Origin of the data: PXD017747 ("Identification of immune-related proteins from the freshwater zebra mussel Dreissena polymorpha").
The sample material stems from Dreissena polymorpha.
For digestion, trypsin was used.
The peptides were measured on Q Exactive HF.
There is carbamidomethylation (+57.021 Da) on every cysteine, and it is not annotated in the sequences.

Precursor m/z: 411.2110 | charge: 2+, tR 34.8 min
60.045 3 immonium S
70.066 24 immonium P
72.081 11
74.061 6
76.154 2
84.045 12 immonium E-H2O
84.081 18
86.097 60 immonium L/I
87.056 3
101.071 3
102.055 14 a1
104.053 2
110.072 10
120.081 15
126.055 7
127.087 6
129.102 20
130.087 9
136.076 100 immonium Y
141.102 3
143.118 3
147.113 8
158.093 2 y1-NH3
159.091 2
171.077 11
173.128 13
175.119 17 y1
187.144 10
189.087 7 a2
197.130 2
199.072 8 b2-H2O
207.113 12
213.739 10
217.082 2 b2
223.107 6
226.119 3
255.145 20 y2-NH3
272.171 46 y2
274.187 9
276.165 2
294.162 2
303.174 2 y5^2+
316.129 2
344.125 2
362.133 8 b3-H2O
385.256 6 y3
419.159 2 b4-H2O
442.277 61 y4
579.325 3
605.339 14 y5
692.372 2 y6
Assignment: ESYGLPR
Confidence: 0.99
Next best: -
Formula: C36H56N10O12
Monoisotopic mass: 820.4079 Da
Precursor mass error: -0.6 ppm
Backbone bonds with an ion: 6 of 6
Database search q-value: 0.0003
Source protein: NAD(P)H oxidase (H2O2-forming) (DPMN_117365, A0A9D4KQH8)
Protein positions: 465-471
Species: Dreissena polymorpha
Neutral mass: 820.407 Da